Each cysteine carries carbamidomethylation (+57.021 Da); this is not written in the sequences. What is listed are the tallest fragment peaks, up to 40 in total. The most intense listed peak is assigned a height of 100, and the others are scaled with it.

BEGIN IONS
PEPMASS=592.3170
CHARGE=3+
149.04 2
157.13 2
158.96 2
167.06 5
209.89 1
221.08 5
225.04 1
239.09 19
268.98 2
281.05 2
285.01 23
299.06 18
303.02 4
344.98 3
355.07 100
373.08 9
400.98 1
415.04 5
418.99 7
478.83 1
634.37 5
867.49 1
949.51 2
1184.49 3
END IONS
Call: IADAVEQVLSDPAYRK
Posterior probability: 0.60
Observed mass: 1773.929 Da
Annotation: 157.13 = a2, 634.37 = y5, 949.51 = y8

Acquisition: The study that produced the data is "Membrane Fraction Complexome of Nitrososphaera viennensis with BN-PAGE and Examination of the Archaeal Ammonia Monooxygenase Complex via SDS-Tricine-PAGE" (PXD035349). The sample was taken from Nitrososphaera viennensis EN76. Sample details: strain: EN76; material: membrane fraction; medium: freshwater medium with ammonium chloride and pyruvate; setting: continuous bioreactor culture; extract: n-dodecyl-beta-D-maltoside solubilised membrane proteins, gel bands. Cleaved with trypsin. Measured on Q Exactive HF. Fragment peaks have been charge-reduced to 1+ wherever their charge could be determined.